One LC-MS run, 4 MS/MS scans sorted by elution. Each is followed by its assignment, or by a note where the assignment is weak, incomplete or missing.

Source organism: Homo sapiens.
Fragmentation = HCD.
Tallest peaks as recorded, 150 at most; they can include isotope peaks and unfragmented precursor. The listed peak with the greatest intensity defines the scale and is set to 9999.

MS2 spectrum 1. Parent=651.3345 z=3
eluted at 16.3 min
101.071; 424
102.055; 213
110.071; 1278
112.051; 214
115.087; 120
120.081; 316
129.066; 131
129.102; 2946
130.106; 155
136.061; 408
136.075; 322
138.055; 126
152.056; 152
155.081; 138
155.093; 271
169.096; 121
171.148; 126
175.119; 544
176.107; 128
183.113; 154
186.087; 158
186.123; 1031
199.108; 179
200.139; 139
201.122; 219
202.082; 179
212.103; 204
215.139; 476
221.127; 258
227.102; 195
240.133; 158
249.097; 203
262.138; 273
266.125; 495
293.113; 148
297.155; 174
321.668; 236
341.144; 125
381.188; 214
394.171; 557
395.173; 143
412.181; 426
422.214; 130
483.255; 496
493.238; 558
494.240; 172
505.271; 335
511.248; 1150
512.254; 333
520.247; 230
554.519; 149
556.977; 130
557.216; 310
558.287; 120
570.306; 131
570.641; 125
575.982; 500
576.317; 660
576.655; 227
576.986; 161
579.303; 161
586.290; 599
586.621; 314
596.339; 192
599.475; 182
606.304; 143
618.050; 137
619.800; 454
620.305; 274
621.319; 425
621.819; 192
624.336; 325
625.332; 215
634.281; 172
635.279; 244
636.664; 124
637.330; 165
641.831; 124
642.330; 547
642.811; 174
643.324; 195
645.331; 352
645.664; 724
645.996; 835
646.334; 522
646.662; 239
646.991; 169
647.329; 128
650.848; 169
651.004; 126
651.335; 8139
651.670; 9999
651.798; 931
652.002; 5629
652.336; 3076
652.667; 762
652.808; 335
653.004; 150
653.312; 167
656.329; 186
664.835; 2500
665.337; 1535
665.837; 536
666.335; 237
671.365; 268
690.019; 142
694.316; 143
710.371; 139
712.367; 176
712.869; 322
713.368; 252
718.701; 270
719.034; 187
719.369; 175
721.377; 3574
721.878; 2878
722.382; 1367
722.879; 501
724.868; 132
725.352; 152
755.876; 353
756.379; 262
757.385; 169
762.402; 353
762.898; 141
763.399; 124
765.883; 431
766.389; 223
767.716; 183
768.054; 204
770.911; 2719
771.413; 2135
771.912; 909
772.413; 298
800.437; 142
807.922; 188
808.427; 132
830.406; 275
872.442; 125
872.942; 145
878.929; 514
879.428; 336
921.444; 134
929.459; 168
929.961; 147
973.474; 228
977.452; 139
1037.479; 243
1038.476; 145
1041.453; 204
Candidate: (pyro)-QDGKVISSREQVHQTTR
Match probability: 99%
Next best: none
Source protein: Keratin, type I cytoskeletal 17 (KRT17, Q04695) | Location: 416-432 | Observed mass: 1950.982 Da
Matched peaks:
101.071	Q immonium
102.055	E immonium
110.071	H immonium
175.119	y(1)
183.113	int(IS-H2O)
186.123	int(GK)
201.122	int(IS)
266.125	int(HQ)
321.668	y(5) 2+
394.171	b(4)-H2O
395.173	b(4)-H2O iso1
412.181	b(4)
483.255	a(5)
493.238	b(5)-H2O
494.240	b(5)-H2O iso1
505.271	y(4)
511.248	b(5)
512.254	b(5) iso1
556.977	y(14) 3+
575.982	y(15) 3+
576.317	y(15) 3+ iso1
576.655	y(15) 3+ iso2
576.986	y(15) 3+ iso3
596.339	a(6)
606.304	b(11) 2+
621.319	y(10) 2+
621.819	y(10) 2+ iso1
624.336	b(6)
642.330	y(5)
645.331	precursor-H2O 3+
645.664	precursor-NH3 3+
645.996	precursor-NH3 3+ iso1
646.334	precursor-NH3 3+ iso2
646.662	precursor-NH3 3+ iso3
651.335	precursor 3+
651.670	precursor 3+ iso1
652.002	precursor 3+ iso2
652.336	precursor 3+ iso3
664.835	y(11) 2+
665.337	y(11) 2+ iso1
665.837	y(11) 2+ iso2
666.335	y(11) 2+ iso3
712.367	y(12)-H2O 2+
712.869	y(12)-NH3 2+
713.368	y(12)-NH3 2+ iso1
721.377	y(12) 2+
721.878	y(12) 2+ iso1
722.382	y(12) 2+ iso2
722.879	y(12) 2+ iso3
762.402	y(13)-NH3 2+
762.898	y(13)-NH3 2+ iso1
763.399	y(13)-NH3 2+ iso2
770.911	y(13) 2+
771.413	y(13) 2+ iso1
771.912	y(13) 2+ iso2
772.413	y(13) 2+ iso3
830.406	b(15)-NH3 2+

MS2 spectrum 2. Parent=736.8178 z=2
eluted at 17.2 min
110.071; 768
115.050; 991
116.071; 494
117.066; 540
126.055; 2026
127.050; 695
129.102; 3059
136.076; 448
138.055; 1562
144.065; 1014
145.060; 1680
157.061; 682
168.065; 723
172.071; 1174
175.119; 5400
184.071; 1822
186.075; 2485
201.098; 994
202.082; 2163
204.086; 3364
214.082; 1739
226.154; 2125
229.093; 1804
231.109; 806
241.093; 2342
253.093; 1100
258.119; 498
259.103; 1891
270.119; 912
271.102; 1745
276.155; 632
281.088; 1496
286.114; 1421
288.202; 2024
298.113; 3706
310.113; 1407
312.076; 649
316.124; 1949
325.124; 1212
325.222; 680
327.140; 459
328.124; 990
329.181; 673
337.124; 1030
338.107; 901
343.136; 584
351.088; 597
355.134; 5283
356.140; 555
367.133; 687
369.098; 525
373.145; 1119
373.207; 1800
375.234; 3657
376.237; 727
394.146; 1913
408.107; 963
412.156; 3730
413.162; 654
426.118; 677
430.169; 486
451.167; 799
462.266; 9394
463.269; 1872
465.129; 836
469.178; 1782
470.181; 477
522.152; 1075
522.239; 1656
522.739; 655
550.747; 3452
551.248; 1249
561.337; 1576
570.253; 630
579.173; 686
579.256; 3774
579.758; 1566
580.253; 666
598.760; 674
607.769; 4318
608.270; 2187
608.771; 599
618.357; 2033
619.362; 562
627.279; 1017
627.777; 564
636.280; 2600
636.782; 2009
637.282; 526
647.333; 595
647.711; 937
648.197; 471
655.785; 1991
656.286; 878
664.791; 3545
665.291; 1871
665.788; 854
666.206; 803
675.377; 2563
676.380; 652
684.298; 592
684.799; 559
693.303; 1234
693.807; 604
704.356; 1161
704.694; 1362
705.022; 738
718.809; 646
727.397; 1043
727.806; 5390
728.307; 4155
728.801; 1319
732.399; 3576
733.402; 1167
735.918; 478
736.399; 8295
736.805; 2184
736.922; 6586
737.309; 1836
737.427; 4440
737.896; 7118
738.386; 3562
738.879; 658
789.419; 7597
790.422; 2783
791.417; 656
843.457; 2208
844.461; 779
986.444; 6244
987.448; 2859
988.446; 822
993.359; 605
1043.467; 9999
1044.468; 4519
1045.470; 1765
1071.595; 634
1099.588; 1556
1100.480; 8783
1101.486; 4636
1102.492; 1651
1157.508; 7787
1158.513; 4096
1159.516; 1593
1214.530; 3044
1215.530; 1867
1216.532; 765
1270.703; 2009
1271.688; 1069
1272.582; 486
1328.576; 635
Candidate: (ac)-ESGGGGGSDPGEAPTR
Match probability: 90%
Next best: none
Source protein: Cyclin-dependent kinase 16 (CDK16, Q00536) | Location: 35-50 | Observed mass: 1471.621 Da
Matched peaks:
144.065	a(1)
172.071	int(GGG)
175.119	y(1)
184.071	int(SGG-H2O)
202.082	int(SGG)
229.093	int(GGGG)
259.103	int(SGGG)
522.239	y(11) 2+
522.739	y(11) 2+ iso1
550.747	y(12) 2+
551.248	y(12) 2+ iso1
570.253	y(13)-H2O 2+
579.256	y(13) 2+
579.758	y(13) 2+ iso1
598.760	y(14)-H2O 2+
607.769	y(14) 2+
608.270	y(14) 2+ iso1
608.771	y(14) 2+ iso2
727.806	precursor-H2O 2+
728.307	precursor-H2O 2+ iso1
736.805	precursor 2+
737.309	precursor 2+ iso1
986.444	y(10)
987.448	y(10) iso1
988.446	y(10) iso2
1043.467	y(11)
1044.468	y(11) iso1
1045.470	y(11) iso2
1100.480	y(12)
1101.486	y(12) iso1
1102.492	y(12) iso2
1157.508	y(13)
1158.513	y(13) iso1
1159.516	y(13) iso2
1214.530	y(14)
1215.530	y(14) iso1
1216.532	y(14) iso2

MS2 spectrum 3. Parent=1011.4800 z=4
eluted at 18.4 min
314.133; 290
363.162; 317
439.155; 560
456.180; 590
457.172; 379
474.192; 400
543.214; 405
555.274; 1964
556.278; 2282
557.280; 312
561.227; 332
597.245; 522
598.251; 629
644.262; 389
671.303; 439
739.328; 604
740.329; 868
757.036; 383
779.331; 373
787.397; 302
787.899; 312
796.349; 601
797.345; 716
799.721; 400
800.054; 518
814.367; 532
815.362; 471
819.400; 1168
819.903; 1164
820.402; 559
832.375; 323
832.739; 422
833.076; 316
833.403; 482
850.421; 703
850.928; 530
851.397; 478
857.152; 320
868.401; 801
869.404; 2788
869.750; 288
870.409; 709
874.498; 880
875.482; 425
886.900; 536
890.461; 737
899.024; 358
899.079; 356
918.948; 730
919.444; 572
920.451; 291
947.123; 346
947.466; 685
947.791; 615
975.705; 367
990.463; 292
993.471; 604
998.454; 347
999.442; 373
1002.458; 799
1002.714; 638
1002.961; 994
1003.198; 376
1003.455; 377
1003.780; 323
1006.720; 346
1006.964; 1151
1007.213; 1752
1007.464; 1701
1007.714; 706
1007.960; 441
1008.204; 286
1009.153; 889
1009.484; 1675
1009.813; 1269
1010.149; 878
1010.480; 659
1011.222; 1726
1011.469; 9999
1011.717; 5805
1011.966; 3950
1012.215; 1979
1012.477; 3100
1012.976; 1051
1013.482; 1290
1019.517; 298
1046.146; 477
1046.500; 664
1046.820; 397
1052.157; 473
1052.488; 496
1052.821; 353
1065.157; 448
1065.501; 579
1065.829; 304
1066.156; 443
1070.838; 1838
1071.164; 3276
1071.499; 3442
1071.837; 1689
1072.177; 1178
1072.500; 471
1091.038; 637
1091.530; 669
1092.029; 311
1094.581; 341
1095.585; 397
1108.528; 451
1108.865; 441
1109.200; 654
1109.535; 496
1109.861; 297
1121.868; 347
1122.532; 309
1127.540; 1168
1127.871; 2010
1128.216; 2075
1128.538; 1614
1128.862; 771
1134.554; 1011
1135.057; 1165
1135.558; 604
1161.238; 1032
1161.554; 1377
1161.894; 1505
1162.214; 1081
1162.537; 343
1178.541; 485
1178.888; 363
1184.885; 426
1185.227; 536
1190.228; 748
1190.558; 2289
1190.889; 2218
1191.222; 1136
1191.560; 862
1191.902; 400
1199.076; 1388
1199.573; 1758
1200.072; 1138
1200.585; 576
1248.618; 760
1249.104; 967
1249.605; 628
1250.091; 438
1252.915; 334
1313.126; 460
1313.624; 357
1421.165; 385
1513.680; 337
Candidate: GSGSGQSTGLGQGESQQVESGSTVHGRQETTHGQTINTTR at M+1
Match probability: 70%
Next best: GSGSGQSTGLGQGESQQ(deam)VESGSTVHGRQETTHGQTINTTR, 15%
Source protein: Filaggrin-2 (FLG2, Q5D862) | Location: 1209-1248 | Observed mass: 4041.891 Da (M+1 peak)
Matched peaks under the best match:
456.180	b(6)-H2O
457.172	b(6)-NH3
474.192	b(6)
543.214	b(7)-H2O
556.278	y(10)-NH3 2+
561.227	b(7)
644.262	b(8)-H2O
799.721	y(22) 3+
800.054	y(22) 3+ iso1
814.367	b(10)-H2O
832.375	b(10)
832.739	y(23) 3+
833.076	y(23) 3+ iso1
833.403	y(23) 3+ iso2
850.421	y(15) 2+
850.928	y(15) 2+ iso1
890.461	y(8)
918.948	y(16) 2+
919.444	y(16) 2+ iso1
947.123	y(26) 3+
999.442	b(12)-H2O
1006.720	precursor-H2O 4+
1006.964	precursor-NH3 4+
1007.213	precursor-NH3 4+ iso1
1007.464	precursor-NH3 4+ iso2
1007.714	precursor-NH3 4+ iso3
1009.153	y(28) 3+
1009.484	y(28) 3+ iso1
1009.813	y(28) 3+ iso2
1010.149	y(28) 3+ iso3
1011.222	precursor 4+
1011.469	precursor 4+ iso1
1011.717	precursor 4+ iso2
1011.966	precursor 4+ iso3
1070.838	y(30) 3+
1071.164	y(30) 3+ iso1
1071.499	y(30) 3+ iso2
1071.837	y(30) 3+ iso3
1091.038	y(20) 2+
1091.530	y(20) 2+ iso1
1092.029	y(20) 2+ iso2
1108.528	y(31) 3+
1108.865	y(31) 3+ iso1
1109.200	y(31) 3+ iso2
1109.535	y(31) 3+ iso3
1127.540	y(32) 3+
1127.871	y(32) 3+ iso1
1134.554	y(21) 2+
1135.057	y(21) 2+ iso1
1135.558	y(21) 2+ iso2
1161.238	y(33) 3+
1190.228	y(34) 3+
1190.558	y(22)-NH3 2+
1199.076	y(22) 2+
1199.573	y(22) 2+ iso1
1200.072	y(22) 2+ iso2
1248.618	y(23) 2+

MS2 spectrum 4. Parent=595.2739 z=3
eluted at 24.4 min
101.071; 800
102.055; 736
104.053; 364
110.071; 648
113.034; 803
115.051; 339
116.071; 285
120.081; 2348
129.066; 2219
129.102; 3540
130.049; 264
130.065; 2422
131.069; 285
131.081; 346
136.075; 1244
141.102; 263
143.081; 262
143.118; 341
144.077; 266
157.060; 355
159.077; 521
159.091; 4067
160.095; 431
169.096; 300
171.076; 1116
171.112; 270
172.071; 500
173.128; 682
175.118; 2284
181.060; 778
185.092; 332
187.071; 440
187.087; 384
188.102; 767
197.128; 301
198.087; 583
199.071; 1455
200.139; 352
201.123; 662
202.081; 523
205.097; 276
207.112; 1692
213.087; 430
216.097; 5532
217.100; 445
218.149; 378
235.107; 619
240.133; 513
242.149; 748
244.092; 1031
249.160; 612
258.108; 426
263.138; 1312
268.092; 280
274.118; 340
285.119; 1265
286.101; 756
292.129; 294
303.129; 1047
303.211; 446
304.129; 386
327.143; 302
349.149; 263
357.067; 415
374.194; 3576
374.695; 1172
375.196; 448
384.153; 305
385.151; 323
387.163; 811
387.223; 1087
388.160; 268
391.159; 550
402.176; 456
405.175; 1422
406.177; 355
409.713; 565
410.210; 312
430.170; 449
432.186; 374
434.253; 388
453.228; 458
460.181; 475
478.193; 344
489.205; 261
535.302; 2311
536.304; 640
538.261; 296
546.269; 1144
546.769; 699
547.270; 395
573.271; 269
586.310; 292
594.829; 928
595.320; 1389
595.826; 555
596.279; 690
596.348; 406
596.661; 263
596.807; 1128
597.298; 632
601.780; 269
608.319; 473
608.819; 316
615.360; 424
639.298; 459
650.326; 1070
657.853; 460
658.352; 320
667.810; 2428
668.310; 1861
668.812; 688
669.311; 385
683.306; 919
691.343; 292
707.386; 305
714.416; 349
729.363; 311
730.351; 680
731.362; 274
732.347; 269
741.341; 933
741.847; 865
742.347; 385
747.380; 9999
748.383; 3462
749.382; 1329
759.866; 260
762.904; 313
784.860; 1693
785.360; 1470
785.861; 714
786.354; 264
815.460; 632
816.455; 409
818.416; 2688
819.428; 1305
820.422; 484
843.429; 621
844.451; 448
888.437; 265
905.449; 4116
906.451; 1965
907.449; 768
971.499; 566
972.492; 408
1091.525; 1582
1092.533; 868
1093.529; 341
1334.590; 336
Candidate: TNSFGGEWSAPDTMKR
Match probability: 99%
Next best: none
Source protein: Tripartite motif-containing protein 29 (TRIM29, Q14134) | Location: 455-470 | Observed mass: 1782.800 Da
Matched peaks:
102.055	E immonium
104.053	M immonium
115.051	int(GG)
120.081	F immonium
131.081	int(SA-CO)
141.102	int(AP-CO)
159.077	int(SA)
159.091	W immonium
160.095	W immonium iso1
169.096	int(AP)
175.118	y(1)
185.092	int(PD-CO)
187.071	int(GE)
188.102	a(2)
198.087	b(2)-H2O
199.071	b(2)-NH3
202.081	int(NS)
205.097	int(FG)
207.112	int(SF-CO)
213.087	int(PD)
216.097	b(2)
217.100	b(2) iso1
235.107	int(SF)
244.092	int(GGE)
274.118	int(WS)
285.119	b(3)-H2O
286.101	b(3)-NH3
292.129	int(SFG)
303.129	b(3)
303.211	y(2)
349.149	int(NSF)
374.194	y(6) 2+
374.695	y(6) 2+ iso1
375.196	y(6) 2+ iso2
391.159	int(FGGE)
409.713	y(7) 2+
410.210	y(7) 2+ iso1
430.170	int(GGEW)
432.186	b(4)-H2O
434.253	y(3)
453.228	y(8) 2+
460.181	int(GEWS)
489.205	b(5)-H2O
535.302	y(4)
536.304	y(4) iso1
546.269	y(9) 2+
546.769	y(9) 2+ iso1
547.270	y(9) 2+ iso2
573.271	int(PDTMK)
601.780	y(10)-H2O 2+
639.298	y(11) 2+
650.326	y(5)
667.810	y(12) 2+
668.310	y(12) 2+ iso1
668.812	y(12) 2+ iso2
669.311	y(12) 2+ iso3
729.363	y(6)-H2O
730.351	y(6)-NH3
741.341	y(13) 2+
741.847	y(13) 2+ iso1
742.347	y(13) 2+ iso2
747.380	y(6)
748.383	y(6) iso1
749.382	y(6) iso2
784.860	y(14) 2+
785.360	y(14) 2+ iso1
785.861	y(14) 2+ iso2
818.416	y(7)
905.449	y(8)
906.451	y(8) iso1
907.449	y(8) iso2
1091.525	y(9)
1092.533	y(9) iso1
1093.529	y(9) iso2